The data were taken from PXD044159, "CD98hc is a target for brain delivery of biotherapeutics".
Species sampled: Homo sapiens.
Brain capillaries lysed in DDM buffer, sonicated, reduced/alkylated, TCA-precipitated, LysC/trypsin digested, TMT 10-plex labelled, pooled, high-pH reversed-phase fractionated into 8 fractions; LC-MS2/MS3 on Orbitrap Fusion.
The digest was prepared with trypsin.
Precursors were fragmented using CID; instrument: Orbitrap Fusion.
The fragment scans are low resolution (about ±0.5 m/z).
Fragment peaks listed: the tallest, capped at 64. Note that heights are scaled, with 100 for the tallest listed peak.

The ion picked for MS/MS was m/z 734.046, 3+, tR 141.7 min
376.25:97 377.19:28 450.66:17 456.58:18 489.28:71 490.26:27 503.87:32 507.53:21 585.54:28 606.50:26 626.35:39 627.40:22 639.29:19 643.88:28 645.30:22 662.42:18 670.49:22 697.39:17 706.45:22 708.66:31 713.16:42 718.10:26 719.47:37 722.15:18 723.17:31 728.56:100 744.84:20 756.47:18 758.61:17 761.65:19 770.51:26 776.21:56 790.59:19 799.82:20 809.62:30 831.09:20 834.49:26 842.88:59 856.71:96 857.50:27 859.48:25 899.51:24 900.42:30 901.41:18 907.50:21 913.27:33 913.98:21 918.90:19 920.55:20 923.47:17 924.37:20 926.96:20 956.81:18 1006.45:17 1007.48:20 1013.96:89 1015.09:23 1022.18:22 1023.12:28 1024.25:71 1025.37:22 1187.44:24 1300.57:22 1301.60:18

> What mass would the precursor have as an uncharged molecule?
Multiplying (m/z − 1.00728) by 3 gives a neutral mass of 2199.116 Da.

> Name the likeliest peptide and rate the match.
[TMT6plex]-SAQEMFTYIC[Carbamidomethyl]NHIK[TMT6plex] (99%)

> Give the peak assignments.
376.25 → y1
489.28 → y2
626.35 → y3
900.42 → y5
450.66 → y5++
639.29 → y8++
713.16 → y9++
842.88 → y11++
645.30 → b4
776.21 → b5
923.47 → b6
1187.44 → b8
1300.57 → b9
856.71 → b12++
913.27 → b13++
1006.45 → b7-H2O
503.87 → b7-H2O++
377.19 → y1 isotope
490.26 → y2 isotope
901.41 → y5 isotope
1301.60 → b9 isotope

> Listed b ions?
b4, b5, b6, b8, b9, b12 and b13.

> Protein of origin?
Nitric oxide synthase 3 (NOS3, P29474), residues 203 to 216.